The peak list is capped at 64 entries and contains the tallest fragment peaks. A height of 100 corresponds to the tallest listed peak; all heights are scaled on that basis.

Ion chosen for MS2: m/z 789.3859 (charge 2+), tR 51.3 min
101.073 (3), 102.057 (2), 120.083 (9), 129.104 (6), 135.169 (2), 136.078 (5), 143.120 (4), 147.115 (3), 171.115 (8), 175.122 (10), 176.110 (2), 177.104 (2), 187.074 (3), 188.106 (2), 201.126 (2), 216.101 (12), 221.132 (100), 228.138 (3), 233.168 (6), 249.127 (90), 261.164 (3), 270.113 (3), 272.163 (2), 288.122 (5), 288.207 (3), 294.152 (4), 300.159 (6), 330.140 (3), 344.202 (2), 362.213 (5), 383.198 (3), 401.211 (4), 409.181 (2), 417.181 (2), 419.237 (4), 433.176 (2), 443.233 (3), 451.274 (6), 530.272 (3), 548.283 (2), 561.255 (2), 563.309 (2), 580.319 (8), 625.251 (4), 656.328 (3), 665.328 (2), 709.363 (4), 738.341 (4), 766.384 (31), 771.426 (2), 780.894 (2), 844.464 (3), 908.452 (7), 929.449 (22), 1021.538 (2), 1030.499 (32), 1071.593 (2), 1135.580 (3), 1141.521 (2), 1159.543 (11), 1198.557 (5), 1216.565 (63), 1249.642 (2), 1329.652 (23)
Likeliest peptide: TFIGETYGEEYLR
Assignment confidence: very high
Chemical formula: C72H104N16O24
Calculated monoisotopic mass: 1576.7409 Da
Error: +10.3 ppm
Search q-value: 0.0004
Source protein: DNA topoisomerase 1 (topA, A0A1D2KVS2)
Observed mass: 1576.757 Da
Order not fixed by the main ion series: T1-F2
Ions assigned: y1 at 175.122; y2 at 288.207; y3 at 451.274; y4 at 580.319; y5 at 709.363; y6 at 766.384; y7 at 929.449; y8 at 1030.499; y9 at 1159.543; y10 at 1216.565; y11 at 1329.652; y11^2+ at 665.328; b2 at 249.127; b3 at 362.213; b4 at 419.237; b5 at 548.283; y10-H2O at 1198.557; y11-H2O^2+ at 656.328; b3-H2O at 344.202; b5-H2O at 530.272; a2 at 221.132; IG-CO internal at 143.120; IG internal at 171.115; GE internal at 187.074; FI-CO internal at 233.168; FI internal at 261.164; GET-H2O internal at 270.113; GET internal at 288.122; IGE internal at 300.159; IGET internal at 401.211; imm(E) at 102.057; imm(F) at 120.083; imm(Y) at 136.078

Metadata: Digest: trypsin. MS2 spectra: HCD, acquired on Q Exactive HF-X.